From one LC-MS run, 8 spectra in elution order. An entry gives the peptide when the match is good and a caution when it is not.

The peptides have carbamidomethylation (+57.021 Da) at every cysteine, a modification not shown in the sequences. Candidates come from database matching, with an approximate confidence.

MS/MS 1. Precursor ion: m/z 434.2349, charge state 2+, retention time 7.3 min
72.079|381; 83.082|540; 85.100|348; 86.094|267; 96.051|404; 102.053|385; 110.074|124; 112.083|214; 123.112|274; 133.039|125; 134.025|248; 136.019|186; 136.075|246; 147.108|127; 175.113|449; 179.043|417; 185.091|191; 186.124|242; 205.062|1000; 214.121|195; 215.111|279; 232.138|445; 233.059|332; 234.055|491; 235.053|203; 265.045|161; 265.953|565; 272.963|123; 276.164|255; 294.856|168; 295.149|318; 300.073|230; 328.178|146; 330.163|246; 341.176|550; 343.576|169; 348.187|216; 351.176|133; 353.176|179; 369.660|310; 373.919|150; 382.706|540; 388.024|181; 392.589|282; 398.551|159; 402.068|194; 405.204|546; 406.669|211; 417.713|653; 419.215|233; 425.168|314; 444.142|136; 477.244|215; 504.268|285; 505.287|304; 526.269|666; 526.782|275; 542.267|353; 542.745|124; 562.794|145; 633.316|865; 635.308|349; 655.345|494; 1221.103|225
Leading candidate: NPIHGNSK selected as M+1
Estimated confidence: 0.90
Runners-up: none in contention
PTMs: none; Molecular formula: C36H59N13O12
Peaks accounted for:
y3: 348.187
y4: 405.204
y5: 542.267
y6: 655.345
y6 2+: 328.178
b6: 633.316
imm(L/I): 86.094
imm(H): 110.074

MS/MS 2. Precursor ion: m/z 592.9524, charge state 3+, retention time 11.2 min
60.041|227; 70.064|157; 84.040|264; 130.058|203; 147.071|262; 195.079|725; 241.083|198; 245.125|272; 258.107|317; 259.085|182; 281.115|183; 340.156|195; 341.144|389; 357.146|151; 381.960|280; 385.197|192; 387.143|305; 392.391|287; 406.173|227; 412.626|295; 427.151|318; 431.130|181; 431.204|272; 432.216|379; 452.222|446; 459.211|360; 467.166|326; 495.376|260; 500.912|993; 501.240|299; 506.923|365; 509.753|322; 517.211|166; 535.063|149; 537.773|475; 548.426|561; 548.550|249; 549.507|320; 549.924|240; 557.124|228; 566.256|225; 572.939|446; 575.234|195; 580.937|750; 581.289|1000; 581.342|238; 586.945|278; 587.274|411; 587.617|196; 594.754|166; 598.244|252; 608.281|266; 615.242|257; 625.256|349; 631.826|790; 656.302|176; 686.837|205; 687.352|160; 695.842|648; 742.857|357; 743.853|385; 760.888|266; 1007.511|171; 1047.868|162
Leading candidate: EETVTVTEDVAIGEEK[Formyl]
Estimated confidence: 0.30
Runners-up: none in contention
Peaks accounted for:
y14 3+: 506.923
b4: 459.211
b2-H2O: 241.083
parent-H2O 3+: 586.945
parent-NH3 3+: 587.274

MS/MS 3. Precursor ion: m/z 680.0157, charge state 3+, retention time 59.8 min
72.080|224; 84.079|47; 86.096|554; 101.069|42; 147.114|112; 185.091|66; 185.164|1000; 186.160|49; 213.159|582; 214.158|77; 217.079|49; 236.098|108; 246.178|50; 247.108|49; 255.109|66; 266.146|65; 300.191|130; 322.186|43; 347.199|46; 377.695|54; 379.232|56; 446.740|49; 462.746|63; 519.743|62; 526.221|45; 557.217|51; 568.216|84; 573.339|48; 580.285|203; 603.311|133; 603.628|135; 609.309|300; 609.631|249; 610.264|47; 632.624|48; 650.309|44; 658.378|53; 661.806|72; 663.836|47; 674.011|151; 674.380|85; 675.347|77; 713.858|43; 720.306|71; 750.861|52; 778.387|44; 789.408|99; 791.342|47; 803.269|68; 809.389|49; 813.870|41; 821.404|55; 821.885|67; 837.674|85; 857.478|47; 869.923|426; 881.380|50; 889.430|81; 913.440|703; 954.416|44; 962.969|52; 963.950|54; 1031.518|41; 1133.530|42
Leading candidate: no reliable match

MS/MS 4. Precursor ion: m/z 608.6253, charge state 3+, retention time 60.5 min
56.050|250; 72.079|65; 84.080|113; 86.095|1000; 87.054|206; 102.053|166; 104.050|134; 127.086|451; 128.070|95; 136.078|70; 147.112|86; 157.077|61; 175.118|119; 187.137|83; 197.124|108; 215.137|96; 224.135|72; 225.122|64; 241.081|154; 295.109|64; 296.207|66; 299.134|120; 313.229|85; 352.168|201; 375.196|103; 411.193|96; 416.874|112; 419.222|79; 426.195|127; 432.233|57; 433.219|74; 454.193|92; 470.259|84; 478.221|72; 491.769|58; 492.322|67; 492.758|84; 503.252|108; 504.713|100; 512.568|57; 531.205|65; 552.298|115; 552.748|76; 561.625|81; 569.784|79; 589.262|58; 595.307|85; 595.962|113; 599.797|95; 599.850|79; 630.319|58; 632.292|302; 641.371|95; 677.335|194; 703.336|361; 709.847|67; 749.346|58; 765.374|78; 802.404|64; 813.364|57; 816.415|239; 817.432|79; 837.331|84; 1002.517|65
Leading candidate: EENVYMAK[Carbamyl]LAEQAER
Estimated confidence: 0.90
Runners-up: none in contention
PTMs: carbamylation on K8; Molecular formula: C76H122N22O28S
Peaks accounted for:
y1: 175.118
y3: 375.196
y4: 503.252
y5: 632.292
y6: 703.336
y6 2+: 352.168
y7: 816.415
y10 2+: 595.307
b7: 837.331
b8 2+: 504.713
b2-H2O: 241.081
b4-H2O: 454.193
b9-NH3 2+: 552.748
a1: 102.053
internal YM: 295.109
imm(V): 72.079
imm(L/I): 86.095
imm(N): 87.054
imm(M): 104.050
imm(Y): 136.078

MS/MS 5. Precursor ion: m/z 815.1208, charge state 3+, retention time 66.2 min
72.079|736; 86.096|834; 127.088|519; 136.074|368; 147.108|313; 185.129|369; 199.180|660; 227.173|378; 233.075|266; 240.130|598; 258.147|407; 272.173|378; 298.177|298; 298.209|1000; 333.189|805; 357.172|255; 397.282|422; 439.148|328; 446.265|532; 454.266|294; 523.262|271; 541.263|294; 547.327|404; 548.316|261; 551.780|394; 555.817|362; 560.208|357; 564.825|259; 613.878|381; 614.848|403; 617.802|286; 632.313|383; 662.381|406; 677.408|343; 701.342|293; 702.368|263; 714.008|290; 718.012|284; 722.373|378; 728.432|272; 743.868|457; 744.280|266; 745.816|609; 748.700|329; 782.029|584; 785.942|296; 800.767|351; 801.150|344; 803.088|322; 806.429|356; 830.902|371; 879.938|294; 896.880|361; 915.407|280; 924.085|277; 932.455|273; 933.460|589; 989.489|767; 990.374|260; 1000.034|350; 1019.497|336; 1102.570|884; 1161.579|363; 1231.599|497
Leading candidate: K[Carbamyl]LAEISGKGVTTIIGGGDSVAAVEK
Estimated confidence: 0.25
Runners-up: KLAEISGK[Carbamyl]GVTTIIGGGDSVAAVEK [0.10]
The site of the modification is ambiguous.
Peaks accounted for (top candidate):
y4: 446.265
y10: 932.455
y11: 989.489
y12: 1102.570
y12 2+: 551.780
b12 2+: 614.848
y2-H2O: 258.147
b11-NH3 2+: 555.817
b13-H2O 2+: 662.381
imm(V): 72.079
imm(L/I): 86.096

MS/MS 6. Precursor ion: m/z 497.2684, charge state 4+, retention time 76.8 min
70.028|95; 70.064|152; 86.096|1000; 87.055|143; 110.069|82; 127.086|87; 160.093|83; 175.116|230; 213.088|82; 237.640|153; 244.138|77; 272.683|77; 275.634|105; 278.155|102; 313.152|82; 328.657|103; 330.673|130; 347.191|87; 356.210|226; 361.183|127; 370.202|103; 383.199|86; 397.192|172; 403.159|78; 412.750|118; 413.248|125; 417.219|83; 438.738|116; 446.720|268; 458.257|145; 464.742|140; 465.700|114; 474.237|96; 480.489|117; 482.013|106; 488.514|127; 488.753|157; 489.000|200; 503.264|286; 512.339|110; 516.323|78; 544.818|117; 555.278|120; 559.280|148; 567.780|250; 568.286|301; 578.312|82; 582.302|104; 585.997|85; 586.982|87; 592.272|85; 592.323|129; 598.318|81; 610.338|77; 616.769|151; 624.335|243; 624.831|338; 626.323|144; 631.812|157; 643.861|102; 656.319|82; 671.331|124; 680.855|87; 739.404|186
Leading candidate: NPTAK[Carbamyl]AILELVHSAEHGR
Estimated confidence: 0.45
Runners-up: [Carbamyl]-NPTAKAILELVHSAEHGR [0.35]
The site of the modification is ambiguous.
Peaks accounted for (top candidate):
y1: 175.116
y6: 656.319
y6 2+: 328.657
y7 2+: 397.192
y8 2+: 446.720
y9 2+: 503.264
y10 2+: 567.780
y11 2+: 624.335
y12 2+: 680.855
y16 3+: 592.323
b3: 313.152
b5: 555.278
b6: 626.323
b7: 739.404
b7 2+: 370.202
y10-NH3 2+: 559.280
a1: 87.055
imm(P): 70.064
imm(L/I): 86.096
imm(H): 110.069
y10 2+ isotope: 568.286
y11 2+ isotope: 624.831

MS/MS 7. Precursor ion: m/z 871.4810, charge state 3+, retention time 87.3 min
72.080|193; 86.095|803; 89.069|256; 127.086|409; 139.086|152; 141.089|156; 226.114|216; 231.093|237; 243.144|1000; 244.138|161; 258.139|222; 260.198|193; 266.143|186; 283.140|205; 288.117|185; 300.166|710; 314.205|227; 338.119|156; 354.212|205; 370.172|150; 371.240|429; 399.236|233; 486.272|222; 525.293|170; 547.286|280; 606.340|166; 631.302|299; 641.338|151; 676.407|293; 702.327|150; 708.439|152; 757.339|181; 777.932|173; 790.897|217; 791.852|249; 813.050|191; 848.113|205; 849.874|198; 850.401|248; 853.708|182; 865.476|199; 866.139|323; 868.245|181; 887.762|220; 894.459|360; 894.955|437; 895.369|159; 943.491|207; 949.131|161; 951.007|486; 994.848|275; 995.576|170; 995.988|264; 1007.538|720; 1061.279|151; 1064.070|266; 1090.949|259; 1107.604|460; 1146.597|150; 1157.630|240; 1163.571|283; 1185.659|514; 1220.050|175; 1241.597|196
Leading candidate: AK[Carbamyl]GVSILLPTDVVIADKFAPDANSK
Estimated confidence: 0.40
Runners-up: none in contention
Peaks accounted for:
y6: 631.302
y11: 1163.571
y17 2+: 894.459
y18 2+: 951.007
y19 2+: 1007.538
y20 2+: 1064.070
y21 2+: 1107.604
y23 2+: 1185.659
b2: 243.144
b3: 300.166
b4: 399.236
b5: 486.272
b2-NH3: 226.114
b3-NH3: 283.140
a4: 371.240
parent-H2O 3+: 865.476
internal SIL: 314.205
imm(V): 72.080
imm(L/I): 86.095
y17 2+ isotope: 894.955

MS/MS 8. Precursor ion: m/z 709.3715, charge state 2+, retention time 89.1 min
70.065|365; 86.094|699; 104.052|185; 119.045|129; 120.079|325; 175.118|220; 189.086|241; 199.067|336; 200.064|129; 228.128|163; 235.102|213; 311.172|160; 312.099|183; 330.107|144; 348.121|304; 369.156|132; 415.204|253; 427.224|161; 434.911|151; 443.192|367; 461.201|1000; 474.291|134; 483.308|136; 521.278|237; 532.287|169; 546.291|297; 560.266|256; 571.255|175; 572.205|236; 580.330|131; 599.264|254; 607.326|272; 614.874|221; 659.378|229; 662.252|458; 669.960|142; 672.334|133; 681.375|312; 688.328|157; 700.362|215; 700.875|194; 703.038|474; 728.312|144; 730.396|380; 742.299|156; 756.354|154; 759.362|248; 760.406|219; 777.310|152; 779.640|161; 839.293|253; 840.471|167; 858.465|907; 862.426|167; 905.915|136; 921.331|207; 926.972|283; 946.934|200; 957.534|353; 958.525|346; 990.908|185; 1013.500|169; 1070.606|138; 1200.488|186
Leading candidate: ESMLVQALED[Methyl]LR
Estimated confidence: 0.50
Runners-up: ESMLVQALE[Methyl]DLR [0.35]
The site of the modification is ambiguous.
Peaks accounted for (top candidate):
y1: 175.118
y4: 546.291
y5: 659.378
y6: 730.396
y7: 858.465
y8: 957.534
y9: 1070.606
b3: 348.121
b4: 461.201
b5: 560.266
b6: 688.328
b7: 759.362
y7-H2O: 840.471
b2-H2O: 199.067
b3-H2O: 330.107
b4-H2O: 443.192
a2: 189.086
parent-H2O 2+: 700.362
imm(L/I): 86.094
imm(M): 104.052

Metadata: Organism of origin: Morus alba. Experimental condition: material: suspension culture cells; extract: total protein, phenol extraction, tryptic digest. Digestion was done with trypsin. Fragmentation: CID; instrument: 6550 iFunnel Q-TOF LC/MS.